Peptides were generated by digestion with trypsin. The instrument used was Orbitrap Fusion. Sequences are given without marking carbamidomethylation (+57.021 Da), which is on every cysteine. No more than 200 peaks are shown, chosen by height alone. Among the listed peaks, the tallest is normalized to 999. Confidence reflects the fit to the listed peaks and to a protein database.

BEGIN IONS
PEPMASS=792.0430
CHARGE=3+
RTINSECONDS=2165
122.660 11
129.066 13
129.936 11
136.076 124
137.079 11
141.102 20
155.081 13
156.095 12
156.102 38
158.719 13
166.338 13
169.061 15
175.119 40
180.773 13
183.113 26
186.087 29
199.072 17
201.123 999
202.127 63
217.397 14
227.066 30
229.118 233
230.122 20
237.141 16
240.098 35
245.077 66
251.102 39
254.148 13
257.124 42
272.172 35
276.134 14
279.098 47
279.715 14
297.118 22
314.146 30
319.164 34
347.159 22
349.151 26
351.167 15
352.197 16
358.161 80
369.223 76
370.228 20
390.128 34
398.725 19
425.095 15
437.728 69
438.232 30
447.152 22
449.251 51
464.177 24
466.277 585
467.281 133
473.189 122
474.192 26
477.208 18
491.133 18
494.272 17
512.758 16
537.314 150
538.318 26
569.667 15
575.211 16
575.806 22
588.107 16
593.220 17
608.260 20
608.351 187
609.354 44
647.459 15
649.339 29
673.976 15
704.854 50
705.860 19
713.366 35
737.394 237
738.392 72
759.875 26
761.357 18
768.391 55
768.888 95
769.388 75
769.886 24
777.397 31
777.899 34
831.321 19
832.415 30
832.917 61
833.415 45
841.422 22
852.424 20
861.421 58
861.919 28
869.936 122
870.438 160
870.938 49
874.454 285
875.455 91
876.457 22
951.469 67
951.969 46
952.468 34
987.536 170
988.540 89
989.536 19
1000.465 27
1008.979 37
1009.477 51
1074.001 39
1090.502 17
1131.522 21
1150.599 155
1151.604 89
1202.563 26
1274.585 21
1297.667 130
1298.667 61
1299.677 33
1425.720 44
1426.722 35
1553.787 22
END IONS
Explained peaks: y1 +R 175.119, y2 +P 272.172, y3 +P 369.223, y4 +P 466.277, y5 +A 537.314, y6 +A 608.351, y7 +E 737.394, y8 +H 874.454, y8 2+ 437.728, y9 +L 987.536, y9 2+ 494.272, y10 +Y 1150.599, y10 2+ 575.806, y11 +F 1297.667, y11 2+ 649.339, y12 +Q 1425.720, y12 2+ 713.366, y13 +Q 1553.787, y13 2+ 777.397, y14 2+ +Q 841.422, y15 2+ +G 869.936, y16 2+ +Y 951.469, y17 2+ +D 1008.979, b2 +DI 229.118, b3 +E 358.161, b4 +D 473.189, y3-NH3 352.197, y4-NH3 449.251, y12-NH3 2+ 704.854, y13-H2O 2+ 768.391, y13-NH3 2+ 768.888, y14-H2O 2+ 832.415, y14-NH3 2+ 832.917, y15-NH3 2+ 861.421, y17-NH3 2+ 1000.465, a2 201.123, internal-GQ 186.087, internal-ED-H2O 227.066, internal-ED 245.077, internal-DY-CO 251.102, internal-QQ 257.124, internal-QF 276.134, internal-DY 279.098, internal-GQQ 314.146, internal-YGQ 349.151, internal-DYGQ 464.177, internal-YGQQ 477.208, immonium Y 136.076, immonium Y isotope 137.079, a2 isotope 202.127, b2 isotope 230.122, y3 isotope 370.228, y8 2+ isotope 438.232, y4 isotope 467.281, b4 isotope 474.192, y5 isotope 538.318, y6 isotope 609.354, y7 isotope 738.392, y13-NH3 2+ isotope 769.388, y13-NH3 2+ 2nd isotope 769.886, y13 2+ isotope 777.899, y14-NH3 2+ isotope 833.415, y15-NH3 2+ isotope 861.919, y15 2+ isotope 870.438, y15 2+ 2nd isotope 870.938, y8 isotope 875.455, y8 2nd isotope 876.457, y16 2+ isotope 951.969, y16 2+ 2nd isotope 952.468, y9 isotope 988.540, y9 2nd isotope 989.536, y17 2+ isotope 1009.477, y10 isotope 1151.604, y11 isotope 1298.667, y11 2nd isotope 1299.677, y12 isotope 1426.722
Best candidate: DIEDYGQQQFYLHEAAPPPR (confidence 0.99)
Mods: none | Share of listed intensity explained: 88% | Bond coverage: 18 of 19 | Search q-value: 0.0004 | Neutral mass: 2373.107 Da